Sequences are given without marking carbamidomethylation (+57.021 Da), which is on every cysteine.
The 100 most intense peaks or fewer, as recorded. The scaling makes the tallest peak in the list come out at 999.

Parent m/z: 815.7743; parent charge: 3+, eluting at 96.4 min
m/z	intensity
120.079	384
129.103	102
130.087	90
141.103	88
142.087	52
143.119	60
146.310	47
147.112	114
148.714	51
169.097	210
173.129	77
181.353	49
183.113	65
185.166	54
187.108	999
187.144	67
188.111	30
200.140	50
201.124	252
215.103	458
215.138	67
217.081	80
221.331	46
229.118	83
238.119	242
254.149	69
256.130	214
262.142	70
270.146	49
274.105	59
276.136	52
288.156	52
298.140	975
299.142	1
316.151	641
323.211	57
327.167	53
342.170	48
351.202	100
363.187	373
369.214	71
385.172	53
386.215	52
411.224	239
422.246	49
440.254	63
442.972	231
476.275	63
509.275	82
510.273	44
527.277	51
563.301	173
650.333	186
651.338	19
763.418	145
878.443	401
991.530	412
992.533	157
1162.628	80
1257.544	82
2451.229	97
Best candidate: DVTLPASIASISEGIIDLSSITDK (high)
Monoisotopic mass: 2444.2898 Da; Explained intensity: 78%; Cleavages seen: 11 of 23; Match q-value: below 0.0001; Precursor neutral mass: 2444.301 Da
Peaks accounted for: 187.108 -> a2; 298.140 -> b3-H2O; 316.151 -> b3; 215.103 -> b2; 991.530 -> y9; 878.443 -> y8; 363.187 -> y3; 201.124 -> int(VT); 238.119 -> int(PAS-H2O); 411.224 -> b4-H2O; 256.130 -> int(PAS); 169.097 -> int(PA); 650.333 -> y6; 563.301 -> y5; 992.533 -> y9+i; 763.418 -> y7; 147.112 -> y1; 129.103 -> y1-H2O; 130.087 -> y1-NH3; 141.103 -> int(PA-CO); 229.118 -> int(ID); 217.081 -> int(SE); 173.129 -> int(VT-CO); 369.214 -> int(LPAS); 262.142 -> y2; 215.138 -> int(TL); 187.144 -> int(TL-CO); 183.113 -> int(VT-H2O); 476.275 -> y4; 274.105 -> int(SEG); 288.156 -> a3; 188.111 -> a2+i; 651.338 -> y6+i; 299.142 -> b3-H2O+i

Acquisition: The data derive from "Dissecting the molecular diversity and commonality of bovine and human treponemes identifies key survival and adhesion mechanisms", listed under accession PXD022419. Conditions of this sample: material: cell pellet. Proteolysis was carried out with trypsin. Measurements were performed with Q Exactive as the instrument.